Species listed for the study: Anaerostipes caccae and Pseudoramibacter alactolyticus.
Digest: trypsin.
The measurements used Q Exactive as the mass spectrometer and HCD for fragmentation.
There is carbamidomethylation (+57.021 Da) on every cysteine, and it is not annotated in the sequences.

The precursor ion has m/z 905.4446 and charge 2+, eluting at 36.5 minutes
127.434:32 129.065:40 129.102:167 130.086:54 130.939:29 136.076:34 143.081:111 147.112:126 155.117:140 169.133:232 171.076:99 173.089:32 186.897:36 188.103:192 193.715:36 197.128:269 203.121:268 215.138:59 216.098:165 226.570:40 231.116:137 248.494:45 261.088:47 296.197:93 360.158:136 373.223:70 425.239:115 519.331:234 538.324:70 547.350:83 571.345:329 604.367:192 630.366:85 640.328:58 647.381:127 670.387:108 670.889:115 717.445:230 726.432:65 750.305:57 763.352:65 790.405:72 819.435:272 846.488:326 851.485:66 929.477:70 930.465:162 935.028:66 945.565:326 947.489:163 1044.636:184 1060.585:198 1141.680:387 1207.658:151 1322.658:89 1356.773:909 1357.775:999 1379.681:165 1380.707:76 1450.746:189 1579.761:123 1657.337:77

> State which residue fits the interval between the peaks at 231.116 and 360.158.
Measured gap 129.042 versus residue mass 129.043: a match to glutamate (E).

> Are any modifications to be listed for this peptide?
Nope.

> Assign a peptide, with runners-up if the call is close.
VMEAGDFLQGDQPFKK
Match confidence: 99%

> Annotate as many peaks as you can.
ion	m/z
y1-H2O	129.10
y1-NH3	130.09
y1	147.11
a2	203.12
b2	231.12
b3	360.16
internal PFK	373.22
y4	519.33
y5-NH3	630.37
y5	647.38
b7	750.31
y14²⁺	790.41
y7	819.44
y8-H2O	929.48
y8-NH3	930.47
y8	947.49
y9	1060.59
y10	1207.66
y11	1322.66
y12	1379.68
y13	1450.75
y14	1579.76

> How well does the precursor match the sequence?
By calculation the m/z is 905.4456, which means an error of -1.1 ppm.